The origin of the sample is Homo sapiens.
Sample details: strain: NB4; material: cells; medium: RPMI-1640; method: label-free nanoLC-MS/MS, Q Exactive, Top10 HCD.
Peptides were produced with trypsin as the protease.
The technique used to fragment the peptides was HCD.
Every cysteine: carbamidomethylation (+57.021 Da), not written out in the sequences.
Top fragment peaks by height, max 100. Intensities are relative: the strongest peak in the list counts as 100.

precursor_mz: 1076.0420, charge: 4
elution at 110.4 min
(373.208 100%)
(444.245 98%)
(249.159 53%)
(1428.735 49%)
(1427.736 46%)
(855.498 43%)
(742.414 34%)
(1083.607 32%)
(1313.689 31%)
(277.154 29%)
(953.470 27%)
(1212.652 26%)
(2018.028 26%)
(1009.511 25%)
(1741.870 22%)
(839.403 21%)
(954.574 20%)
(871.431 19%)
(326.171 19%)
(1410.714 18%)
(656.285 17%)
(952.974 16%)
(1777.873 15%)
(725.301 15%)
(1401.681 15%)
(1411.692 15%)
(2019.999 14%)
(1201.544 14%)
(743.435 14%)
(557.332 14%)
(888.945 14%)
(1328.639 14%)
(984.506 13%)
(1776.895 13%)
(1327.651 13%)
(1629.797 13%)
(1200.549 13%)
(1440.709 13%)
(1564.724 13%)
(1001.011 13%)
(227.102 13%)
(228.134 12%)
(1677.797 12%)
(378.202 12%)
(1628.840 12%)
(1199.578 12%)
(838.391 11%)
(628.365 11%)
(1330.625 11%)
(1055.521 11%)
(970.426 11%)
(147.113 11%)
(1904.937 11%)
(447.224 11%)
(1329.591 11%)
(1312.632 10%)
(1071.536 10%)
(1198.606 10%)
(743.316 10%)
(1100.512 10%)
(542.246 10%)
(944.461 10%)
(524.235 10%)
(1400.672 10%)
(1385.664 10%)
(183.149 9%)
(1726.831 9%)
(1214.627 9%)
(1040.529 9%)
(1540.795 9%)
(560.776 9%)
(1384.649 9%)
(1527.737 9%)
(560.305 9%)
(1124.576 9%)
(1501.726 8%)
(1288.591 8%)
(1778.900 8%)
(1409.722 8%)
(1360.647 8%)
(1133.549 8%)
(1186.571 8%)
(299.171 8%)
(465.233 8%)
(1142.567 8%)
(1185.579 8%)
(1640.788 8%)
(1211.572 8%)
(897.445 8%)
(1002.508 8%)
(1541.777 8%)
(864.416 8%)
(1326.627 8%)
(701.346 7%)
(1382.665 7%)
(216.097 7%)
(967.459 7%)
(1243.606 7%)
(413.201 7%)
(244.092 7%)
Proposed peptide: YITSLNEDSTVHGFLVQLPLDSENSINTEEVINAIAPEK picked at isotope +1, 0.85
Mods: none
Chemical formula: C189H299N47O67
Theoretical neutral mass: 4299.1434 Da
Intensity explained: 66%
Bond coverage: 23 of 38
Source protein: C-1-tetrahydrofolate synthase, cytoplasmic (MTHFD1, P11586)
Interpreted peaks:
  147.113 y1+
  216.097 int. NT
  227.102 int. PE
  228.134 int. LN
  244.092 int. NE
  249.159 a2+
  277.154 b2+
  299.171 int. INA
  326.171 int. PLD
  373.208 y3+
  378.202 b3+
  413.201 int. PLDS
  444.245 y4+
  447.224 b4-H2O+
  465.233 b4+
  542.246 int. PLDSE
  557.332 y5+
  560.305 b5-H2O+
  628.365 y6+
  656.285 int. PLDSEN
  742.414 y7+
  839.403 b15++
  855.498 y8+
  888.945 b16++
  944.461 b17-NH3++
  952.974 b17++
  953.470 b17++ 13C
  954.574 y9+
  1001.011 b18-NH3++
  1009.511 b18++
  1071.536 prec-NH3++++
  1083.607 y10+
  1133.549 y21-NH3++
  1198.606 y22++
  1212.652 y11+
  1313.689 y12+
  1328.639 b24-NH3++
  1360.647 b12+
  1409.722 y13-H2O+
  1410.714 y13-NH3+
  1427.736 y13+
  1428.735 y13+ 13C
  1540.795 y14+
  1564.724 b14+
  1677.797 b15+
  1741.870 y16+
  1776.895 b16+
  1904.937 b17+
  2018.028 b18+